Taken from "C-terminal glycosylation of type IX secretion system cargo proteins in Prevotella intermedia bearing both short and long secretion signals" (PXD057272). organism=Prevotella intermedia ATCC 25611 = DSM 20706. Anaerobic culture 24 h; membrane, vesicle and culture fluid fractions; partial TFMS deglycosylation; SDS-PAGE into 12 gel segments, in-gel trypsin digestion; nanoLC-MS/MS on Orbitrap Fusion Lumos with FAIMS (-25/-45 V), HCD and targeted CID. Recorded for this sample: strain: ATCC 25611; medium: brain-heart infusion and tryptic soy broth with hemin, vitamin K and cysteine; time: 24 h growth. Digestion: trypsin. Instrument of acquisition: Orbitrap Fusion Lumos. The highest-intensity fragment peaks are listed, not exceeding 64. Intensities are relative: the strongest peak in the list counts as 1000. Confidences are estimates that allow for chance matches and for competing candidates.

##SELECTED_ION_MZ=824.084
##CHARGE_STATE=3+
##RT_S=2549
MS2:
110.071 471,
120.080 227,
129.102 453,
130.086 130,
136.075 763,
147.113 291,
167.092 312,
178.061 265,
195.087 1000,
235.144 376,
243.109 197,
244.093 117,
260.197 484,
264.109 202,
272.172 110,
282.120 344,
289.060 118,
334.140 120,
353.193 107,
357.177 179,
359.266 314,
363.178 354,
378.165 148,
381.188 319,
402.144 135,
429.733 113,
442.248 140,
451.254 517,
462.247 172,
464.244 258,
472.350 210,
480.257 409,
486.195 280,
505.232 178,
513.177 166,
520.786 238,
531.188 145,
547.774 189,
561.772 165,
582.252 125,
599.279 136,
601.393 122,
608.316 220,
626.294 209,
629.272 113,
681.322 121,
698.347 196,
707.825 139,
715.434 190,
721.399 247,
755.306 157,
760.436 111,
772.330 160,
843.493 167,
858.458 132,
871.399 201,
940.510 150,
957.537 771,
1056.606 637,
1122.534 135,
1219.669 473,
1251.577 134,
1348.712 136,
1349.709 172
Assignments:
- 110.07: H immonium
- 129.10: y1-H2O+
- 130.09: y1-NH3+
- 136.08: Y immonium
- 147.11: y1+
- 167.09: a2+
- 195.09: b2+
- 243.11: internal-NQ
- 244.09: internal-NE
- 260.20: y2+
- 264.11: b3-H2O+
- 282.12: b3+
- 289.06: internal-HC(+47.98)
- 353.19: a4+
- 357.18: internal-NEL
- 359.27: y3+
- 363.18: b4-H2O+
- 381.19: b4+
- 402.14: internal-LHC(+47.98)
- 429.73: b8++
- 462.25: b5-H2O+
- 472.35: y4+
- 480.26: b5+
- 486.20: internal-NQNE
- 505.23: b9++
- 531.19: internal-HC(+47.98)LE
- 561.77: b10++
- 601.39: y5+
- 608.32: b6+
- 626.29: b11++
- 707.83: b12++
- 715.43: y6+
- 721.40: b7+
- 843.49: y7+
- 858.46: b8+
- 940.51: y8-NH3+
- 957.54: y8+
- 1056.61: y9+
- 1122.53: b10+
- 1219.67: y10+
- 1251.58: b11+
- 1348.71: y11+
- 1349.71: y11+ M+1
Top hit: GHSVVQLHC(+47.98)LEYVNQNELVLK - 90%
Molecular formula: C107H172N30O35S
Monoisotopic mass: 2469.2322 Da
Explained intensity: 75%
Cleavages seen: 19 of 20
Measured neutral mass: 2469.230 Da
Residues the ladder does not order: G1-H2